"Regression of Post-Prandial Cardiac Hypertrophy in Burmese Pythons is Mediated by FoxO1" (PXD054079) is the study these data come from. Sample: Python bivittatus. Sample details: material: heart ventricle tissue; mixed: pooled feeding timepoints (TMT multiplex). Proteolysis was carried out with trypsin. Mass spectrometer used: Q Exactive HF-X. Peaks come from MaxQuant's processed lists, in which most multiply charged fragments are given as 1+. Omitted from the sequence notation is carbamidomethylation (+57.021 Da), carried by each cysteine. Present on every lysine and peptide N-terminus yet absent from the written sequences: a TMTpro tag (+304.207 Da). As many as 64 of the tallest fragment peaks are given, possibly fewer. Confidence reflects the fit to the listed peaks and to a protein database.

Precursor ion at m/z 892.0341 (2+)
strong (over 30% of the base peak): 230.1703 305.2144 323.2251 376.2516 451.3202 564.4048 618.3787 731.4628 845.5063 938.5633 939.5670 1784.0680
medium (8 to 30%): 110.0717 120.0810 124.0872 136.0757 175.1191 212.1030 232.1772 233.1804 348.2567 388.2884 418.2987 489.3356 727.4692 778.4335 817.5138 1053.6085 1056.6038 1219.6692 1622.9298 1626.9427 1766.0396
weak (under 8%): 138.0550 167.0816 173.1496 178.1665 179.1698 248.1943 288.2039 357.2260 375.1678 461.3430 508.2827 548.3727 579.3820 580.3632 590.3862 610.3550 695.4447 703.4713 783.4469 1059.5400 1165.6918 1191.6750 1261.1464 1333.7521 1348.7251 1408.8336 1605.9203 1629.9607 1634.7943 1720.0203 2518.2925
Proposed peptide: ALELNPNYIK - 99%
Modified residues: only the fixed ones
Theoretical neutral mass: 1782.0537 Da
Backbone bonds with an ion: 8 of 9
Species: Python bivittatus
Residues the ladder does not order: P6-N7
Labelled peaks:
| m/z | ion |
|---|---|
| 451.3202 | y1+ |
| 564.4048 | y2+ |
| 727.4692 | y3+ |
| 938.5633 | y5+ |
| 1165.6918 | y7+ |
| 376.2516 | b1+ |
| 489.3356 | b2+ |
| 618.3787 | b3+ |
| 731.4628 | b4+ |
| 845.5063 | b5+ |
| 1056.6038 | b7+ |
| 1219.6692 | b8+ |
| 348.2567 | a1+ |
| 461.3430 | a2+ |
| 590.3862 | a3+ |
| 703.4713 | a4+ |
| 817.5138 | a5+ |
| 1191.6750 | a8+ |
| 212.1030 | int(NP) |
| 375.1678 | int(PNY) |
| 136.0757 | immonium Y |
| 305.2144 | tag ion |